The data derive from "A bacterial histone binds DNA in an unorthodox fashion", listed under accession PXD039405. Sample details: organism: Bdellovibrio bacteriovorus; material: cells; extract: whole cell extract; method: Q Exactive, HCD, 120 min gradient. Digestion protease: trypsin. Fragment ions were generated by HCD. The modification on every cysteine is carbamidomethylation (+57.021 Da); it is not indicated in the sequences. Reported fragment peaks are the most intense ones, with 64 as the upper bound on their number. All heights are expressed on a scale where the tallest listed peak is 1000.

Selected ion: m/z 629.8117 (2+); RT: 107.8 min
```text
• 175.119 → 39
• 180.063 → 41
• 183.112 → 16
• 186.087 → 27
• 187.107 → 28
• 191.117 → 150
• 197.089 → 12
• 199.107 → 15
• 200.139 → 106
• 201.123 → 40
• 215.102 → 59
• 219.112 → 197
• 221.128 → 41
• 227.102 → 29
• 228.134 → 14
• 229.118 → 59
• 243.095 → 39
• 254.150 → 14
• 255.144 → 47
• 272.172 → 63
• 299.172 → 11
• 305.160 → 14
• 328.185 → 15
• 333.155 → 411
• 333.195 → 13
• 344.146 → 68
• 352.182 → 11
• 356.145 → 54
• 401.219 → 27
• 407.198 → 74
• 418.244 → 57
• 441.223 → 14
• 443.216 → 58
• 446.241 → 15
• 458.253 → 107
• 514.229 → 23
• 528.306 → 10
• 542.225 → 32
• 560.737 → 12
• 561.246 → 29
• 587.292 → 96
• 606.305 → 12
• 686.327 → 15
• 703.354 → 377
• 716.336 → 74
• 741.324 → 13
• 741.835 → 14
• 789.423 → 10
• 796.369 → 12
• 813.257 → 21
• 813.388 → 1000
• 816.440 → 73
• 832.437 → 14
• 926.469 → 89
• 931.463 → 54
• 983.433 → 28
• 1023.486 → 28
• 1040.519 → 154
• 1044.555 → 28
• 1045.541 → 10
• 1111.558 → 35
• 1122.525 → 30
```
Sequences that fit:
* FANLPEEWPR [99%]
Modified residues: none | Formula: C59H83N15O16 | Precursor mass error: -4.3 ppm | Explained intensity: 69% | Backbone bonds with an ion: 9 of 9 | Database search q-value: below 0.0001 | Organism: Bdellovibrio bacteriovorus | Neutral mass: 1257.609 Da | Stretches of unproven order: none
Fragment annotation:
```text
• 175.119 → 39 "y1"
• 180.063 → 41 "?"
• 183.112 → 16 "?"
• 186.087 → 27 "internal AN"
• 187.107 → 28 "?"
• 191.117 → 150 "a2"
• 197.089 → 12 "?"
• 199.107 → 15 "internal PE-CO"
• 200.139 → 106 "internal NL-CO"
• 201.123 → 40 "?"
• 215.102 → 59 "?"
• 219.112 → 197 "b2"
• 221.128 → 41 "?"
• 227.102 → 29 "internal PE"
• 228.134 → 14 "internal NL"
• 229.118 → 59 "?"
• 243.095 → 39 "?"
• 254.150 → 14 "?"
• 255.144 → 47 "y2-NH3"
• 272.172 → 63 "y2"
• 299.172 → 11 "internal ANL"
• 305.160 → 14 "a3"
• 328.185 → 15 "?"
• 333.155 → 411 "b3"
• 333.195 → 13 "?"
• 344.146 → 68 "?"
• 352.182 → 11 "?"
• 356.145 → 54 "internal PEE"
• 401.219 → 27 "?"
• 407.198 → 74 "y6^2"
• 418.244 → 57 "a4"
• 441.223 → 14 "y3-NH3"
• 443.216 → 58 "?"
• 446.241 → 15 "b4"
• 458.253 → 107 "y3"
• 514.229 → 23 "?"
• 528.306 → 10 "?"
• 542.225 → 32 "internal PEEW"
• 560.737 → 12 "?"
• 561.246 → 29 "?"
• 587.292 → 96 "y4"
• 606.305 → 12 "?"
• 686.327 → 15 "?"
• 703.354 → 377 "?"
• 716.336 → 74 "y5"
• 741.324 → 13 "?"
• 741.835 → 14 "?"
• 789.423 → 10 "?"
• 796.369 → 12 "y6-NH3"
• 813.257 → 21 "?"
• 813.388 → 1000 "y6"
• 816.440 → 73 "?"
• 832.437 → 14 "?"
• 926.469 → 89 "y7"
• 931.463 → 54 "?"
• 983.433 → 28 "?"
• 1023.486 → 28 "y8-NH3"
• 1040.519 → 154 "y8"
• 1044.555 → 28 "?"
• 1045.541 → 10 "?"
• 1111.558 → 35 "y9"
• 1122.525 → 30 "?"
```
Another precursor seems to contribute: VDLDLPTMQAR (2+, m/z 629.83): 215.102 = b2; 328.185 = b3; 443.216 = b4; 606.305 = y5; 703.354 = y6; 816.440 = y7; 931.463 = y8; 1044.555 = y9